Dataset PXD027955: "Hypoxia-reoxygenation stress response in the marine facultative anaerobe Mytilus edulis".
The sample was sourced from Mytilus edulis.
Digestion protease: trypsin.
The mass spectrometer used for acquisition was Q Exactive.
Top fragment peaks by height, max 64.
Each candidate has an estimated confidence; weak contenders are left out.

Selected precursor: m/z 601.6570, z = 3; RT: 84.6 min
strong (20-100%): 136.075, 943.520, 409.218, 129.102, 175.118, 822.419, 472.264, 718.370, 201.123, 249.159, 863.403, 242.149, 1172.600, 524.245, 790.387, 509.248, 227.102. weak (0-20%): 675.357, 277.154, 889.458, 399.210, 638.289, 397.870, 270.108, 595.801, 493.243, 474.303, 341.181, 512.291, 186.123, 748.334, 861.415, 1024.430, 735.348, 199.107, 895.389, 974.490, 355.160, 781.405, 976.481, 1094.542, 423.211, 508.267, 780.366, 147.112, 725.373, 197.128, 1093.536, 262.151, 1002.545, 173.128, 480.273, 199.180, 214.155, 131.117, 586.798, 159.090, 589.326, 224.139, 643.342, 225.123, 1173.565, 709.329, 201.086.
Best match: IQLYINDPKEDIVSR (confident)
Elemental formula: C80H131N21O26
Calculated mass: 1801.9574 Da
Precursor mass error: -4.6 ppm
Bond coverage: 9 of 14
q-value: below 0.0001
Ions assigned: immonium Y at 136.075 | y(8) at 943.520 | y(1) at 175.118 | y(8)²⁺ at 472.264 | y(6) at 718.370 | b(2) at 242.149 | y(10) at 1172.600 | y(4) at 474.303 | int DPK at 341.181 | y(13)²⁺ at 781.405 | y(2) at 262.151 | a(2) at 214.155 | y(10)²⁺ at 586.798 | y(5) at 589.326 | b(2)-H2O at 224.139 | y(11)²⁺ at 643.342 | b(2)-NH3 at 225.123